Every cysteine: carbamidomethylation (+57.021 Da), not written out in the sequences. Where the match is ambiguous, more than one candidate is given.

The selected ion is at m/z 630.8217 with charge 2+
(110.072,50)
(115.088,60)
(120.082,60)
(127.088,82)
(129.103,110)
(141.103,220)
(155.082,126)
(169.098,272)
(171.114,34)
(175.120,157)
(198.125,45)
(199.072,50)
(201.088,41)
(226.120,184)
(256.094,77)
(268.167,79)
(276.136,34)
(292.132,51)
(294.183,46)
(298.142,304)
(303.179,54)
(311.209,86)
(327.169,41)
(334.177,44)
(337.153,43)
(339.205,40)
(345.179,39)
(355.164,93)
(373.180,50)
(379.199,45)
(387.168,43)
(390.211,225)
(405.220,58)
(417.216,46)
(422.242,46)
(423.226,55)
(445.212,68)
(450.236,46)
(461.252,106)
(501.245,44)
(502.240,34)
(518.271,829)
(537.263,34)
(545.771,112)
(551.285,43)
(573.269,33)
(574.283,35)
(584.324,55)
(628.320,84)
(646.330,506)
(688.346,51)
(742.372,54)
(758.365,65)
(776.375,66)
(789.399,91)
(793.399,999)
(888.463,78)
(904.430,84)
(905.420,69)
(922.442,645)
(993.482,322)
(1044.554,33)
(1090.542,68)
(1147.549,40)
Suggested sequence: LGPAEFQGASQR [99%]
Molecular formula: C54H85N17O18
Calculated mass: 1259.6258 Da
Matched intensity: 81%
Protein match: Serine/threonine-protein kinase PAK 6 (PAK6, Q9NQU5)
Protein positions: 180-191
Protein's organism: Homo sapiens
Order taken from the database: none
Annotation: 175.120 y1, 303.179 y2, 390.211 y3, 461.252 y4, 518.271 y5, 646.330 y6, 793.399 y7, 922.442 y8, 993.482 y9, 1090.542 y10, 545.771 y10^2, 1147.549 y11, 574.283 y11^2, 171.114 b2, 268.167 b3, 339.205 b4, 501.245 y5-NH3, 628.320 y6-H2O, 776.375 y7-NH3, 904.430 y8-H2O, 905.420 y8-NH3, 537.263 y10-NH3^2, 450.236 b5-H2O, 311.209 a4, 127.088 internal-GP-CO, 141.103 internal-PA-CO, 155.082 internal-GP, 169.098 internal-PA, 201.088 internal-AE, 226.120 internal-GPA, 276.136 internal-FQ, 298.142 internal-PAE, 355.164 internal-GPAE, 445.212 internal-PAEF, 573.269 internal-PAEFQ, 120.082 imm. F
Apparently also in the isolation window: DTGVVTHEQFK, charge 2, m/z 630.82; its peaks: 294.183 y2, 422.242 y3, 551.285 y4, 688.346 y5, 789.399 y6, 888.463 y7, 1044.554 y9

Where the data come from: Sampled organism(s): Homo sapiens. Acquired with HCD fragmentation.